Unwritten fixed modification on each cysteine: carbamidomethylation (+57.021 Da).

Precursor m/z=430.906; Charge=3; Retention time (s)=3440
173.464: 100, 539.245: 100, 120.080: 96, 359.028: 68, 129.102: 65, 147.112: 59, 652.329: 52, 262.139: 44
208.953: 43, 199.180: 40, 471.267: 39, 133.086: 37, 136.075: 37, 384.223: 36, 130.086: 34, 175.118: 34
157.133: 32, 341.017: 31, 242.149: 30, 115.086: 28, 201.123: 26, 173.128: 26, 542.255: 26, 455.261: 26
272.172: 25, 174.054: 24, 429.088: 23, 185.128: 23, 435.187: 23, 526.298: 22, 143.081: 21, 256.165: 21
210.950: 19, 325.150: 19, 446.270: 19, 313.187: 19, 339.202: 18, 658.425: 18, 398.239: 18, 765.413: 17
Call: AALQAALLSW(+3.99)DK
Reliability: 90%
Also possible: none found
Mods: oxidation to kynurenine on W10; Chemical formula: C58H95N15O18; Bonds covered: 9 of 11; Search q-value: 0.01; Measured neutral mass: 1289.696 Da; Residues whose order the peaks leave open: S9-W10
Annotated peaks:
m/z 115.09: a2
m/z 129.10: y1-H2O
m/z 130.09: y1-NH3
m/z 143.08: b2
m/z 147.11: y1
m/z 256.17: b3
m/z 262.14: y2
m/z 313.19: ALQ internal
m/z 384.22: b4
m/z 435.19: y3-NH3
m/z 455.26: b5
m/z 526.30: b6
m/z 539.25: y4
m/z 652.33: y5
m/z 765.41: y6

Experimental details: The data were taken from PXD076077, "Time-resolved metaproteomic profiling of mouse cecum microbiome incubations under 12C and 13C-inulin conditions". Digestion of the proteins employed trypsin. Instrument = Orbitrap Fusion; fragmentation = HCD.